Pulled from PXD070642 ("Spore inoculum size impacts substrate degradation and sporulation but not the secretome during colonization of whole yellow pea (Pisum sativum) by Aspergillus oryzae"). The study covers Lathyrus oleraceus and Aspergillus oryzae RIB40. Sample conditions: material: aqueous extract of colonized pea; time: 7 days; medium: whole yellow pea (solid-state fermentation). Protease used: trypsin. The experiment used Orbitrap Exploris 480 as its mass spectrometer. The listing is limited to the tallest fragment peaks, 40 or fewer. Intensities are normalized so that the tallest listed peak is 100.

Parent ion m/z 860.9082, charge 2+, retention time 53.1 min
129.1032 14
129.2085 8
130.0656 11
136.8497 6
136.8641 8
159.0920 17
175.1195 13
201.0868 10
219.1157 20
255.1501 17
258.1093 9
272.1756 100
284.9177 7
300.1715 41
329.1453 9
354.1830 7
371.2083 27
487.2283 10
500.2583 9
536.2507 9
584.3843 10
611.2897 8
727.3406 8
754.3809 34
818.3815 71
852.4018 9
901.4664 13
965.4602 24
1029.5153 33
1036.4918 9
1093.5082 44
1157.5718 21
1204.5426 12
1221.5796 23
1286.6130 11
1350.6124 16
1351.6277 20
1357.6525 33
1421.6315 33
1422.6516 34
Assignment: WIAEQGAFPNAM(ox)VDR (99%)
Formula: C76H113N21O23S
Mass error: -1.2 ppm
Share of listed intensity explained: 74%
Source protein: Mannitol 2-dehydrogenase (AO090011000230, Q2U100)
Location: 226-240
Species: Aspergillus oryzae
Observed mass: 1719.802 Da
Peaks accounted for:
129.1032 14 ?
129.2085 8 ?
130.0656 11 ?
136.8497 6 ?
136.8641 8 ?
159.0920 17 Imm-W
175.1195 13 y_1
201.0868 10 internal AE
219.1157 20 internal AF
255.1501 17 ?
258.1093 9 internal EQ
272.1756 100 a_2
284.9177 7 ?
300.1715 41 b_2
329.1453 9 internal AEQ
354.1830 7 ?
371.2083 27 b_3
487.2283 10 ?
500.2583 9 ?
536.2507 9 y_4
584.3843 10 ?
611.2897 8 y_11++
727.3406 8 ?
754.3809 34 y_7-CH4SO
818.3815 71 y_7
852.4018 9 precursor-NH3++
901.4664 13 ?
965.4602 24 y_8
1029.5153 33 y_10-CH4SO
1036.4918 9 y_9
1093.5082 44 y_10
1157.5718 21 y_11-CH4SO
1204.5426 12 y_11-NH3
1221.5796 23 y_11
1286.6130 11 y_12-CH4SO
1350.6124 16 y_12
1351.6277 20 ?
1357.6525 33 y_13-CH4SO
1421.6315 33 ?
1422.6516 34 ?